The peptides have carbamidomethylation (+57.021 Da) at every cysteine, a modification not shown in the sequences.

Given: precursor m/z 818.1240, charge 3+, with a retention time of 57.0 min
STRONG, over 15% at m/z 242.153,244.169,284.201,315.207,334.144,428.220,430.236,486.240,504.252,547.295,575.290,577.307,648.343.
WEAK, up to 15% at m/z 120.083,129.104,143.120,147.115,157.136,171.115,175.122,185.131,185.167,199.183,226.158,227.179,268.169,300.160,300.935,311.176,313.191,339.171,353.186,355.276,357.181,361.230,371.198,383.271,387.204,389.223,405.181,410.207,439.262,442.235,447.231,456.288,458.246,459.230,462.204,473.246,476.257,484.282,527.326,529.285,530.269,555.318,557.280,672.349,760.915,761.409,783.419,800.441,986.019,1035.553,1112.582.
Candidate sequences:
1. VALVVGNEAQGINAEIIEKLDEK (90%)
PTMs: none
Calculated monoisotopic mass: 2451.3221 Da
Mass error: +11.4 ppm
Species: Brochothrix thermosphacta
Neutral mass: 2451.350 Da
Fragment matches: y1 147.115; y6 761.409; y14++ 800.441; y18++ 986.019; y19++ 1035.553; b2 171.115; b3 284.201; b4 383.271; y1-H2O 129.104; a2 143.120; a4 355.276

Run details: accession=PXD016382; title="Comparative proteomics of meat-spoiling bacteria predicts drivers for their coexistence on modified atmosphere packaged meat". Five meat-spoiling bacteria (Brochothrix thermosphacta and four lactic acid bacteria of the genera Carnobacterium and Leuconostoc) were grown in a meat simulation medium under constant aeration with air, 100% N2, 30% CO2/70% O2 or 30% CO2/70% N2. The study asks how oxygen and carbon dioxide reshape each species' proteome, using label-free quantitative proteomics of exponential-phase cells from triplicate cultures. Conditions of this sample: material: bacterial cells; medium: meat simulation medium; time: exponential growth phase. Proteins were subjected to digestion with trypsin. Mass spectrometer: Q Exactive HF-X. Fragmentation method: HCD.